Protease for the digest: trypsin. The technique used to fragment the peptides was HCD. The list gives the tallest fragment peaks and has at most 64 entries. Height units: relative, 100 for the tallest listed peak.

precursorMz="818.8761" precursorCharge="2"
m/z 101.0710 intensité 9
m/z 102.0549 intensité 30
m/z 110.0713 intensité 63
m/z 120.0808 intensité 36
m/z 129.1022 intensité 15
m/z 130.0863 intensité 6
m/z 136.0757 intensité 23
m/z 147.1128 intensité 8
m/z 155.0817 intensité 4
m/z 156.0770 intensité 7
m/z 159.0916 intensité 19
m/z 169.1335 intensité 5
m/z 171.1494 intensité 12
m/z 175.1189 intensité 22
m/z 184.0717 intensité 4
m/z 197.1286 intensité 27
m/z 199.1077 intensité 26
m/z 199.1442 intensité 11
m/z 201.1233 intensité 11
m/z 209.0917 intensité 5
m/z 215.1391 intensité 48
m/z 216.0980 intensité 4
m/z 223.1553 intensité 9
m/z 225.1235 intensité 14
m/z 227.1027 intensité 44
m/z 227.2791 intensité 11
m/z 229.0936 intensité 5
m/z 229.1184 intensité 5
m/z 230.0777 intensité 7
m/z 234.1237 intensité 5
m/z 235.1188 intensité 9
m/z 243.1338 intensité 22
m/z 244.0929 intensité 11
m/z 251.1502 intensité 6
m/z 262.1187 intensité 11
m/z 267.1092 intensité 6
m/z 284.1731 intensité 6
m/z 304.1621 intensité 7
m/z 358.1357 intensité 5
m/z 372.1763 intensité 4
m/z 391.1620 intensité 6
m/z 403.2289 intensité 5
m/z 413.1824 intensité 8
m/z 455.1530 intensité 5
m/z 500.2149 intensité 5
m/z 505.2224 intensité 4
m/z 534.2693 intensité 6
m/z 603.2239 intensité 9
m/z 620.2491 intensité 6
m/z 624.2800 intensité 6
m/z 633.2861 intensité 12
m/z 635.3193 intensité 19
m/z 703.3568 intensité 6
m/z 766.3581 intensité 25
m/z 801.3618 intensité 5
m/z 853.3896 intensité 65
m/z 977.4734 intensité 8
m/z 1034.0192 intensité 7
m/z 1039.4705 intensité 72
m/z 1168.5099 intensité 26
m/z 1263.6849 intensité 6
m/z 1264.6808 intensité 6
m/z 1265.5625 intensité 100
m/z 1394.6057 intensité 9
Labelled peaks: 175.12 -> y1, 304.16 -> y2, 403.23 -> y3, 534.27 -> y4, 635.32 -> y5, 766.36 -> y6, 853.39 -> y7, 1039.47 -> y8, 1168.51 -> y9, 1265.56 -> y10, 633.29 -> y10++, 1394.61 -> y11, 243.13 -> b2, 372.18 -> b3, 624.28 -> y10-H2O++, 225.12 -> b2-H2O, 102.05 -> a1, 215.14 -> a2, 199.11 -> internal-EP-CO, 201.12 -> internal-VE-CO, 209.09 -> internal-EP-H2O, 227.10 -> internal-EP, 229.12 -> internal-VE, 413.18 -> internal-PEW, 500.21 -> internal-PEWS, 159.09 -> imm. W
Assignment: ELEPEWSMTMVER
Est. probability: 0.99
Next best: none
Modifications: none; Calculated monoisotopic mass: 1635.7273 Da; Error: +6.3 ppm; Intensity explained: 61%; Cleavages seen: 11 of 12; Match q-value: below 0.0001; Neutral mass: 1635.738 Da